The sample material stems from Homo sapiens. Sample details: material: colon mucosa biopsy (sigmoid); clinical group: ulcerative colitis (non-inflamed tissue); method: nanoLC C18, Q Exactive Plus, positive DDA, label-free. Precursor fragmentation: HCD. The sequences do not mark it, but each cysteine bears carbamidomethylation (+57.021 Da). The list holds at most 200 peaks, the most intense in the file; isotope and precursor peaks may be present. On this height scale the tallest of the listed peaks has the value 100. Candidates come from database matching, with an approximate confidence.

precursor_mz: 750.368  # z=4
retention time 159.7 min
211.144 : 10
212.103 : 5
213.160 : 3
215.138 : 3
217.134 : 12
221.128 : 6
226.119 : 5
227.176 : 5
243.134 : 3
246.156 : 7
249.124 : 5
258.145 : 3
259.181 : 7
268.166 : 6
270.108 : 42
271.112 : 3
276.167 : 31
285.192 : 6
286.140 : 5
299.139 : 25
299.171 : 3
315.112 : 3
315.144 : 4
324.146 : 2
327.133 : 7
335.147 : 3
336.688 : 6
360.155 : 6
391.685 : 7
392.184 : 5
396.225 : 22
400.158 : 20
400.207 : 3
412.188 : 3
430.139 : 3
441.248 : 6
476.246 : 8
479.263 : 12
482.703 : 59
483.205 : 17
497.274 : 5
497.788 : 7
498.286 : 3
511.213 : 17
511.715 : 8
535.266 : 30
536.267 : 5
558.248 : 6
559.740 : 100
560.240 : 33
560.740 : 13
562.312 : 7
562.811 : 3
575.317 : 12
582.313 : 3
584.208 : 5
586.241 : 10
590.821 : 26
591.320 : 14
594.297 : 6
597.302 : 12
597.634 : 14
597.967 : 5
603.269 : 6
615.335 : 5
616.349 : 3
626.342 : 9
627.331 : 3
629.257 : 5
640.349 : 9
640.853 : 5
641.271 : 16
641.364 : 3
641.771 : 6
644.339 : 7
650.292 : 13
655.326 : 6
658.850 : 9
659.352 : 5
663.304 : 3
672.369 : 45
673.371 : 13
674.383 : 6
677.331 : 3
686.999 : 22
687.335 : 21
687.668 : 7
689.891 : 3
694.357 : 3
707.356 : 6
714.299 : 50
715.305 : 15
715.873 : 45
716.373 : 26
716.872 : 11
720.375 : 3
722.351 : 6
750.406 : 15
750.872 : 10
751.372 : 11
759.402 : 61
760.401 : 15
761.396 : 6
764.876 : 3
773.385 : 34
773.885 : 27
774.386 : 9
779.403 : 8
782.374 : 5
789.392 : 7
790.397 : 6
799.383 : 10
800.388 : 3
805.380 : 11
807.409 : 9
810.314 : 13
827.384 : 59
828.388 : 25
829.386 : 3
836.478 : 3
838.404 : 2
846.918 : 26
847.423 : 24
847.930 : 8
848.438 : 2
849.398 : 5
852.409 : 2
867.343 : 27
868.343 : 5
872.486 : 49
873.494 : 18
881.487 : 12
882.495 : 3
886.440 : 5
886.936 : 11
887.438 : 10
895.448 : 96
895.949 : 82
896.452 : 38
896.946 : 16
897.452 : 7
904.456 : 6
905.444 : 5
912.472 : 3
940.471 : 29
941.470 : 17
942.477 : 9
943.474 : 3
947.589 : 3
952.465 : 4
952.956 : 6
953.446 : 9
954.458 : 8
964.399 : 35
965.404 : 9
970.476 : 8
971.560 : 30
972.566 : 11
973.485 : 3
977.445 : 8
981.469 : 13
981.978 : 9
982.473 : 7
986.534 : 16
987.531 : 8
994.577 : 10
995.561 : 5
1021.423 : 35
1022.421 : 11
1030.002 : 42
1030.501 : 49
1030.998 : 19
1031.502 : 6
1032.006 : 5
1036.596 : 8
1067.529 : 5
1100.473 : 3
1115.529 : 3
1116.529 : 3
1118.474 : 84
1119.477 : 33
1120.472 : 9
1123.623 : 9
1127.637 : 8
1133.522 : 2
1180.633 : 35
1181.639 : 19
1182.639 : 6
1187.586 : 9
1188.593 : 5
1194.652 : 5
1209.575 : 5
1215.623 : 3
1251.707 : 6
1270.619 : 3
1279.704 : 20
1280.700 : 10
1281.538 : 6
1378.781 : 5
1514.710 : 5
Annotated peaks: [(268.166, "internal-LPG"), (270.108, "internal-PGD"), (271.112, "internal-PGD M+1"), (276.167, "y2"), (360.155, "internal-DPF"), (400.158, "b3"), (476.246, "y4"), (558.248, "a4"), (575.317, "y5"), (586.241, "b4"), (597.302, "y16(3+)"), (597.634, "y16(3+) M+1"), (597.967, "y16(3+) M+2"), (615.335, "y11(2+)"), (629.257, "internal-PGDPFD"), (658.850, "y12(2+)"), (659.352, "y12(2+) M+1"), (674.383, "y6"), (686.999, "y19(3+)"), (687.335, "y19(3+) M+1"), (687.668, "y19(3+) M+2"), (707.356, "y13-17(2+)"), (714.299, "b5"), (715.305, "b5 M+1"), (715.873, "y13(2+)"), (716.373, "y13(2+) M+1"), (716.872, "y13(2+) M+2"), (764.876, "y14-17(2+)"), (773.385, "y14(2+)"), (773.885, "y14(2+) M+1"), (774.386, "y14(2+) M+2"), (827.384, "b6"), (828.388, "b6 M+1"), (829.386, "b6 M+2"), (838.404, "y15-17(2+)"), (846.918, "y15(2+)"), (847.423, "y15(2+) M+1"), (847.930, "y15(2+) M+2"), (848.438, "y15(2+) M+3"), (886.440, "y16-18(2+)"), (886.936, "y16-17(2+)"), (887.438, "y16-17(2+) M+1"), (895.448, "y16(2+)"), (895.949, "y16(2+) M+1"), (896.452, "y16(2+) M+2"), (896.946, "y16(2+) M+3"), (912.472, "a7"), (940.471, "b7"), (941.470, "b7 M+1"), (942.477, "b7 M+2"), (943.474, "b7 M+3"), (981.469, "y18(2+)"), (981.978, "y18(2+) M+1"), (982.473, "y18(2+) M+2"), (986.534, "y9"), (987.531, "y9 M+1"), (1030.002, "y19(2+)"), (1030.501, "y19(2+) M+1"), (1030.998, "y19(2+) M+2"), (1031.502, "y19(2+) M+3"), (1209.575, "b10")]
Peptide matches: {"FDHWQILPGDPFDNSSRPSQVVAETR": 0.99}
PTMs: none | Molecular formula: C133H196N38O42 | Monoisotopic mass: 2997.4369 Da | Explained intensity: 42% | Bonds covered: 17 of 25 | Protein: Elongation factor 2 (EEF2, P13639) | Position in protein: 814-839 | Species: Homo sapiens | Measured neutral mass: 2997.443 Da | Order not fixed by the main ion series: F1-H3, G9-D10, S16-R17, P18-Q20, A23-E24, T25-R26